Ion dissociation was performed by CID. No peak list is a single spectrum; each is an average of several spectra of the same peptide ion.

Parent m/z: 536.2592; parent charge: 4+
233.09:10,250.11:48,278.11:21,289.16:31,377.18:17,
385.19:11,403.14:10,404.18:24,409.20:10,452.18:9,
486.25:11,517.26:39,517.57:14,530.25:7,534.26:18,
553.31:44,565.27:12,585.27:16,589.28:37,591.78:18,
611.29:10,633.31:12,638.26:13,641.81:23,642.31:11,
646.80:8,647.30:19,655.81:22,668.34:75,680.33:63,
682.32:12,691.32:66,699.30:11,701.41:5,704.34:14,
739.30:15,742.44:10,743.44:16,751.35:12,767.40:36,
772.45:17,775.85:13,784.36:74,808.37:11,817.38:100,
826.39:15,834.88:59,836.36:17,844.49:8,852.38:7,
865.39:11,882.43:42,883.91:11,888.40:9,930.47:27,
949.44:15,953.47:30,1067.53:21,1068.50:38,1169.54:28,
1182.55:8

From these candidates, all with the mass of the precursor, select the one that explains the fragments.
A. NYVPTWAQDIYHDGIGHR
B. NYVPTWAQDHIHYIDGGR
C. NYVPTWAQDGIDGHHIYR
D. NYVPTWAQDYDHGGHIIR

Selected: B, NYVPTWAQDHIHYIDGGR. b and y ions with a match: 11 for A, 18 for B, 11 for C and 11 for D.

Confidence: secure, 99%
Fragment matches:
y_3+	289.16
y_4+	404.18
y_5+	517.26
y_6+	680.33
y_7+	817.38
y_7++	409.20
y_8+	930.47
y_9+	1067.53
y_9++	534.26
y_10+	1182.55
y_10++	591.78
y_11++	655.81
y_12++	691.32
y_13++	784.36
y_14++	834.88
y_15+++	589.28
b_2+	278.11
b_3+	377.18
y_11-H2O++	646.80
y_11-NH3++	647.30
y_12-H2O++	682.32
y_13-NH3++	775.85
a_2+	250.11
int. PTW	385.19
int. AQDH	452.18
int. PTWAQD	699.30